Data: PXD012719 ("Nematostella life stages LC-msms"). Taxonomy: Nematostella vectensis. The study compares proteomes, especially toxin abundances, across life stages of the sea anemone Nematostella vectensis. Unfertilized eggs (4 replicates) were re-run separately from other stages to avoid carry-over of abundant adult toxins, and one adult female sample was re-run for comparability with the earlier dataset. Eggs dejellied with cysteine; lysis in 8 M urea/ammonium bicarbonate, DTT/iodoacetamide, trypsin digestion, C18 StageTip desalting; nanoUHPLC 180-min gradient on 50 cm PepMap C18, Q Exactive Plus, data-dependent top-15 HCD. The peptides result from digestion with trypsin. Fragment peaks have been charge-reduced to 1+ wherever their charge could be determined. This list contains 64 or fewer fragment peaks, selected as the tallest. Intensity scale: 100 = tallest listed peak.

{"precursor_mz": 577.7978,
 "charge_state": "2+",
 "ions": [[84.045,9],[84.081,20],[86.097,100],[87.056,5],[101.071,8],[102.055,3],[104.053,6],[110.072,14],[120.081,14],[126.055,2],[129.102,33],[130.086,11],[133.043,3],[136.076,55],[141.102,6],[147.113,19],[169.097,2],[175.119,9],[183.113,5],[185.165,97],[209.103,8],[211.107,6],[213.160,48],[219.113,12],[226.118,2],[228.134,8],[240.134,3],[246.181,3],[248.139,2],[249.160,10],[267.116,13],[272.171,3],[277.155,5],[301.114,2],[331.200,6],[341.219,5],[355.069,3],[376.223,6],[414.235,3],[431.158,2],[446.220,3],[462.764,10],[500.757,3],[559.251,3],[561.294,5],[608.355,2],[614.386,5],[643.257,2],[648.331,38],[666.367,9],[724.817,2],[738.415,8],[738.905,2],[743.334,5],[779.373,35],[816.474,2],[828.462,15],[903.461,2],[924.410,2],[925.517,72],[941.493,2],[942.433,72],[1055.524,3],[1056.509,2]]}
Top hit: VLYMSNNSVK (secure, 99%)
Mods: none
Molecular formula: C50H83N13O16S
Intensity explained: 65%
Cleavages seen: 7 of 9
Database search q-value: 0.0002
Protein: Dynein axonemal light chain 1 (NEMVEDRAFT_v1g199963, A7RP35)
Measured neutral mass: 1153.581 Da
Order not shown by the fragments: N6-S8
Ions assigned:
* 84.081 = imm K-NH3
* 86.097 = imm L/I
* 87.056 = imm N
* 104.053 = imm M
* 129.102 = y1-H2O
* 130.086 = y1-NH3
* 136.076 = imm Y
* 147.113 = y1
* 185.165 = a2
* 213.160 = b2
* 246.181 = y2
* 249.160 = int. LY-CO
* 277.155 = int. LY
* 376.223 = b3
* 561.294 = y5
* 648.331 = y6
* 779.373 = y7
* 942.433 = y8
* 1055.524 = y9